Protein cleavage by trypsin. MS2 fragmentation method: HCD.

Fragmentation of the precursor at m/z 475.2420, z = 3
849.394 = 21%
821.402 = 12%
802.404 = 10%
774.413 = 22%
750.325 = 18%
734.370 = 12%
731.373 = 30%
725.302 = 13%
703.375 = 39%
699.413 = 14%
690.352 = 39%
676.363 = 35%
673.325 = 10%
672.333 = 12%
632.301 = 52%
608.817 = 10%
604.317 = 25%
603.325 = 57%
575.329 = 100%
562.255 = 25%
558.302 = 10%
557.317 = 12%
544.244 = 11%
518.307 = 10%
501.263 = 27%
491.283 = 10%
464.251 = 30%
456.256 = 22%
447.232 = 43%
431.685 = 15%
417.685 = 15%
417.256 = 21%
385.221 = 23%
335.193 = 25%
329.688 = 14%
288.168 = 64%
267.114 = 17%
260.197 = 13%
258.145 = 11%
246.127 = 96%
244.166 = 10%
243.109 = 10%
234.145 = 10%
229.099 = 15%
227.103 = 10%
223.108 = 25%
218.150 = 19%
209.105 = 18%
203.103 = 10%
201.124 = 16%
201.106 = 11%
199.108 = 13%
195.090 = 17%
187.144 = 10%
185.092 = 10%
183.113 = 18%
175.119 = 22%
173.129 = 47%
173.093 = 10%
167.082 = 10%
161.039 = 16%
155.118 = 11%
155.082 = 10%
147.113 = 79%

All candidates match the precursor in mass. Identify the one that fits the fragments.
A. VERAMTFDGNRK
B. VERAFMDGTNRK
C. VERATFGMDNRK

VERAFMDGTNRK, option B.

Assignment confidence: 99%
Fragment ions: y1 147.113, y3 417.256, y4 518.307, y5 575.329, y5++ 288.168, y6 690.352, y7 821.402, b3 385.221, b4 456.256, b5 603.325, b6 734.370, b7 849.394, y5-H2O 557.317, y5-NH3 558.302, y6-H2O 672.333, y6-NH3 673.325, a2 201.124